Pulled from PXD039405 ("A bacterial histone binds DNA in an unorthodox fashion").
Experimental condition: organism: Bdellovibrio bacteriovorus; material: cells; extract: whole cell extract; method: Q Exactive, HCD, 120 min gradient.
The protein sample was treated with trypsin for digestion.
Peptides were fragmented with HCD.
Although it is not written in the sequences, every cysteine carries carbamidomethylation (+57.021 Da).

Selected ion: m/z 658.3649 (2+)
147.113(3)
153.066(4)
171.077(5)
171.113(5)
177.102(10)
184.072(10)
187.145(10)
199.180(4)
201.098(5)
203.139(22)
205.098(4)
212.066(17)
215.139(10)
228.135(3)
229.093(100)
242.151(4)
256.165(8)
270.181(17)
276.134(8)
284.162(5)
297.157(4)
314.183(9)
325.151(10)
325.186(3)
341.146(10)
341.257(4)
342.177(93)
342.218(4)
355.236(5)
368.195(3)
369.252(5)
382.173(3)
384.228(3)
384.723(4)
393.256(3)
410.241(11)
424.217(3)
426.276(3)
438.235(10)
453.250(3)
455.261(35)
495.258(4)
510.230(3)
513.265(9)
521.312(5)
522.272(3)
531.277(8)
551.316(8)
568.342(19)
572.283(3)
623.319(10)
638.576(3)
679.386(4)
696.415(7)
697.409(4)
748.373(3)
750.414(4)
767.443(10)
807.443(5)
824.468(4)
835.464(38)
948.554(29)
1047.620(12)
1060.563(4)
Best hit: NNILLQAGTSTLA
P(correct): 0.99
Calculated mass: 1314.7143 Da
Explained intensity: 59%
Bond coverage: 8 of 12
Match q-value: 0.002
Precursor neutral mass: 1314.715 Da
Interpreted peaks:
- internal TL-CO, 187.145
- a2, 201.098
- y2, 203.139
- b2-NH3, 212.066
- internal TL, 215.139
- internal NI, 228.135
- b2, 229.093
- internal LQ, 242.151
- a3, 314.183
- b3-NH3, 325.151
- b3, 342.177
- internal LLQ, 355.236
- b4-NH3, 438.235
- b4, 455.261
- y6-H2O, 531.277
- b5-NH3, 551.316
- b5, 568.342
- b6-NH3, 679.386
- b6, 696.415
- y8, 748.373
- b7-NH3, 750.414
- b7, 767.443
- b8-NH3, 807.443
- b8, 824.468